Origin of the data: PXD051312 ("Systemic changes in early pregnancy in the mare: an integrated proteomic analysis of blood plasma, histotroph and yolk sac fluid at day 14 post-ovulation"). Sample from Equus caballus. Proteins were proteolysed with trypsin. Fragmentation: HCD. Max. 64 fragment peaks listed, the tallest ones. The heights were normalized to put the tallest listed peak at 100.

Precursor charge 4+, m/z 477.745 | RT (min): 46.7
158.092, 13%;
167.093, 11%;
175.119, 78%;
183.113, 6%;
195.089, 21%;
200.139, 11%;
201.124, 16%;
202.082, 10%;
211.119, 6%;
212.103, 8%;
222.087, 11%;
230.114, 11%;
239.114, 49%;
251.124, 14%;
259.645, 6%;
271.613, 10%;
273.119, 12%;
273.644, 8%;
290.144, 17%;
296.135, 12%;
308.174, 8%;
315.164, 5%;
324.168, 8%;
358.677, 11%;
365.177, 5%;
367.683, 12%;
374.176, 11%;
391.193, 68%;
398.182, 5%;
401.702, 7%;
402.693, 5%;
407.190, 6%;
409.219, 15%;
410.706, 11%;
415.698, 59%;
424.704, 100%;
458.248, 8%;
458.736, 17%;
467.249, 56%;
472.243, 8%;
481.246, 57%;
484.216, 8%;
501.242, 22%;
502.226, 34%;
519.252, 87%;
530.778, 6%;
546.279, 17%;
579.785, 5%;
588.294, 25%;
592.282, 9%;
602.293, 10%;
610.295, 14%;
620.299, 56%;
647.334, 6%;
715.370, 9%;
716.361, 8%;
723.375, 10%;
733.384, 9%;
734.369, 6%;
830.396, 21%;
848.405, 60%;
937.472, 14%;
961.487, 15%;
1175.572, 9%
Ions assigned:
- 158.09: y1-NH3
- 167.09: internal-HG-CO
- 175.12: y1
- 195.09: internal-HG
- 202.08: internal-SN
- 211.12: a2
- 212.10: internal-TQ-H2O
- 230.11: internal-TQ
- 239.11: b2
- 251.12: y4-H2O^2
- 273.12: y2-NH3
- 273.64: b5^2
- 290.14: y2
- 296.14: b3
- 308.17: internal-HGI
- 315.16: b6-H2O^2
- 324.17: b6^2
- 358.68: b7-H2O^2
- 367.68: b7^2
- 391.19: y3
- 409.22: b4
- 415.70: b8-H2O^2
- 424.70: b8^2
- 472.24: b9-H2O^2
- 481.25: b9^2
- 501.24: y4-H2O
- 502.23: y4-NH3
- 519.25: y4
- 530.78: b10^2
- 546.28: b5
- 579.79: b11-NH3^2
- 588.29: b11^2
- 602.29: y5-H2O
- 620.30: y5
- 715.37: y6-H2O
- 733.38: y6
- 830.40: b8-H2O
- 848.41: b8
- 961.49: b9
- 1175.57: b11
Potential peptides: {"THGIHTSNIVDLTQTDR": "near certain"}
PTMs: none
Monoisotopic mass: 1906.9497 Da
Share of listed intensity explained: 79%
Bond coverage: 15 of 16
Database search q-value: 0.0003
Taxon: Equus caballus
Measured neutral mass: 1906.951 Da
Stretches of unproven order: T1-H2